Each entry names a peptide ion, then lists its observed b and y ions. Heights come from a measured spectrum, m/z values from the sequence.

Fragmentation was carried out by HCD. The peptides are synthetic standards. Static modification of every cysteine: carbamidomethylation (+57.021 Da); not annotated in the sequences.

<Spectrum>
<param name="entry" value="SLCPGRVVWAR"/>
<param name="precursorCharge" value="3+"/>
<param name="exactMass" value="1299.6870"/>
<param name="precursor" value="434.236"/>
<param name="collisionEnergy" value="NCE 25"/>
<ions>
  <Peak mz="175.1190" intensity="1" assignment="y1+"/>
  <Peak mz="201.1234" intensity="7" assignment="b2+"/>
  <Peak mz="361.1540" intensity="3" assignment="b3+"/>
  <Peak mz="422.2510" intensity="2" assignment="y7++"/>
  <Peak mz="432.2354" intensity="2" assignment="y3+"/>
  <Peak mz="470.7774" intensity="68" assignment="y8++"/>
  <Peak mz="550.7927" intensity="100" assignment="y9++"/>
  <Peak mz="607.3348" intensity="2" assignment="y10++"/>
</ions>
</Spectrum>

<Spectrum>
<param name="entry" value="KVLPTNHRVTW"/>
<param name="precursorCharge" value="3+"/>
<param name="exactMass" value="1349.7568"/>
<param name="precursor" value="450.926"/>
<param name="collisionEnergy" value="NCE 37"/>
<ions>
  <Peak mz="205.0972" intensity="33" assignment="y1+"/>
  <Peak mz="228.1707" intensity="6" assignment="b2+"/>
  <Peak mz="306.1448" intensity="24" assignment="y2+"/>
  <Peak mz="341.2547" intensity="18" assignment="b3+"/>
  <Peak mz="349.6903" intensity="15" assignment="y5++"/>
  <Peak mz="395.7321" intensity="3" assignment="b7++"/>
  <Peak mz="406.7117" intensity="11" assignment="y6++"/>
  <Peak mz="438.3075" intensity="2" assignment="b4+"/>
  <Peak mz="457.2356" intensity="19" assignment="y7++"/>
  <Peak mz="473.7827" intensity="5" assignment="b8++"/>
  <Peak mz="505.7620" intensity="100" assignment="y8++"/>
  <Peak mz="539.3552" intensity="2" assignment="b5+"/>
  <Peak mz="561.3143" intensity="40" assignment="y4+"/>
  <Peak mz="562.3040" intensity="23" assignment="y9++"/>
  <Peak mz="611.8382" intensity="1" assignment="y10++"/>
  <Peak mz="653.3981" intensity="1" assignment="b6+"/>
  <Peak mz="698.3733" intensity="51" assignment="y5+"/>
  <Peak mz="790.4570" intensity="3" assignment="b7+"/>
  <Peak mz="812.4162" intensity="54" assignment="y6+"/>
  <Peak mz="913.4639" intensity="55" assignment="y7+"/>
  <Peak mz="1010.5167" intensity="66" assignment="y8+"/>
</ions>
</Spectrum>

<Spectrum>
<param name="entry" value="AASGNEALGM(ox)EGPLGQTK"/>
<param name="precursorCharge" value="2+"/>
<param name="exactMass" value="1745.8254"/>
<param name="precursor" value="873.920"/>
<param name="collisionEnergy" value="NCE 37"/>
<ions>
  <Peak mz="143.0815" intensity="22" assignment="b2+"/>
  <Peak mz="147.1128" intensity="14" assignment="y1+"/>
  <Peak mz="230.1135" intensity="10" assignment="b3+"/>
  <Peak mz="248.1605" intensity="38" assignment="y2+"/>
  <Peak mz="287.1350" intensity="11" assignment="b4+"/>
  <Peak mz="376.2191" intensity="12" assignment="y3+"/>
  <Peak mz="401.1779" intensity="7" assignment="b5+"/>
  <Peak mz="433.2405" intensity="100" assignment="y4+"/>
  <Peak mz="530.2205" intensity="19" assignment="b6+"/>
  <Peak mz="546.3246" intensity="8" assignment="y5+"/>
  <Peak mz="601.2576" intensity="14" assignment="b7+"/>
  <Peak mz="643.3774" intensity="56" assignment="y6+"/>
  <Peak mz="700.3988" intensity="83" assignment="y7+"/>
  <Peak mz="714.3417" intensity="4" assignment="b8+"/>
  <Peak mz="771.3632" intensity="2" assignment="b9+"/>
  <Peak mz="829.4414" intensity="29" assignment="y8+"/>
  <Peak mz="976.4768" intensity="8" assignment="y9+"/>
  <Peak mz="1033.4983" intensity="41" assignment="y10+"/>
  <Peak mz="1146.5823" intensity="18" assignment="y11+"/>
  <Peak mz="1217.6195" intensity="11" assignment="y12+"/>
  <Peak mz="1346.6620" intensity="2" assignment="y13+"/>
</ions>
</Spectrum>

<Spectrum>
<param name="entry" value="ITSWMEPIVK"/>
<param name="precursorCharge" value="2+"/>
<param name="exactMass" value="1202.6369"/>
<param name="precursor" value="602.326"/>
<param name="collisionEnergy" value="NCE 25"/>
<ions>
  <Peak mz="147.1128" intensity="8" assignment="y1+"/>
  <Peak mz="215.1390" intensity="45" assignment="b2+"/>
  <Peak mz="246.1812" intensity="3" assignment="y2+"/>
  <Peak mz="302.1711" intensity="1" assignment="b3+"/>
  <Peak mz="451.7439" intensity="9" assignment="y7++"/>
  <Peak mz="456.3181" intensity="18" assignment="y4+"/>
  <Peak mz="488.2504" intensity="2" assignment="b4+"/>
  <Peak mz="495.2599" intensity="14" assignment="y8++"/>
  <Peak mz="545.7837" intensity="7" assignment="y9++"/>
  <Peak mz="585.3607" intensity="18" assignment="y5+"/>
  <Peak mz="619.2908" intensity="2" assignment="b5+"/>
  <Peak mz="716.4011" intensity="51" assignment="y6+"/>
  <Peak mz="748.3334" intensity="1" assignment="b6+"/>
  <Peak mz="902.4804" intensity="29" assignment="y7+"/>
  <Peak mz="989.5125" intensity="100" assignment="y8+"/>
  <Peak mz="1090.5602" intensity="27" assignment="y9+"/>
</ions>
</Spectrum>

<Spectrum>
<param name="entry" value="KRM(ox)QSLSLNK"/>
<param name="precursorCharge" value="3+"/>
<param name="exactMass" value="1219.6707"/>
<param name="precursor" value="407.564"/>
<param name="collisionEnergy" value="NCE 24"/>
<ions>
  <Peak mz="147.1128" intensity="89" assignment="y1+"/>
  <Peak mz="231.1396" intensity="6" assignment="y4++"/>
  <Peak mz="261.1557" intensity="22" assignment="y2+"/>
  <Peak mz="324.1683" intensity="17" assignment="b5++"/>
  <Peak mz="380.7104" intensity="39" assignment="b6++"/>
  <Peak mz="395.2269" intensity="11" assignment="y7++"/>
  <Peak mz="424.2263" intensity="39" assignment="b7++"/>
  <Peak mz="432.2387" intensity="22" assignment="b3+"/>
  <Peak mz="461.2718" intensity="100" assignment="y4+"/>
  <Peak mz="480.7684" intensity="56" assignment="b8++"/>
  <Peak mz="537.7899" intensity="83" assignment="b9++"/>
  <Peak mz="546.7952" intensity="78" assignment="y9++"/>
  <Peak mz="574.3559" intensity="33" assignment="y5+"/>
  <Peak mz="661.3879" intensity="17" assignment="y6+"/>
</ions>
</Spectrum>

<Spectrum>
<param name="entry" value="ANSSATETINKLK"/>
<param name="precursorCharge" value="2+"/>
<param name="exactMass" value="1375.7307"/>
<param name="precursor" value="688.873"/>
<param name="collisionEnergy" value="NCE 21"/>
<ions>
  <Peak mz="147.1128" intensity="17" assignment="y1+"/>
  <Peak mz="186.0873" intensity="33" assignment="b2+"/>
  <Peak mz="260.1969" intensity="16" assignment="y2+"/>
  <Peak mz="273.1194" intensity="12" assignment="b3+"/>
  <Peak mz="360.1514" intensity="8" assignment="b4+"/>
  <Peak mz="388.2918" intensity="9" assignment="y3+"/>
  <Peak mz="431.1885" intensity="10" assignment="b5+"/>
  <Peak mz="502.3347" intensity="12" assignment="y4+"/>
  <Peak mz="552.8166" intensity="35" assignment="y10++"/>
  <Peak mz="596.3326" intensity="100" assignment="y11++"/>
  <Peak mz="653.3541" intensity="36" assignment="y12++"/>
  <Peak mz="716.4665" intensity="32" assignment="y6+"/>
  <Peak mz="845.5091" intensity="37" assignment="y7+"/>
  <Peak mz="946.5568" intensity="80" assignment="y8+"/>
  <Peak mz="1017.5939" intensity="57" assignment="y9+"/>
  <Peak mz="1104.6259" intensity="37" assignment="y10+"/>
  <Peak mz="1191.6580" intensity="41" assignment="y11+"/>
  <Peak mz="1230.6324" intensity="36" assignment="b12+"/>
</ions>
</Spectrum>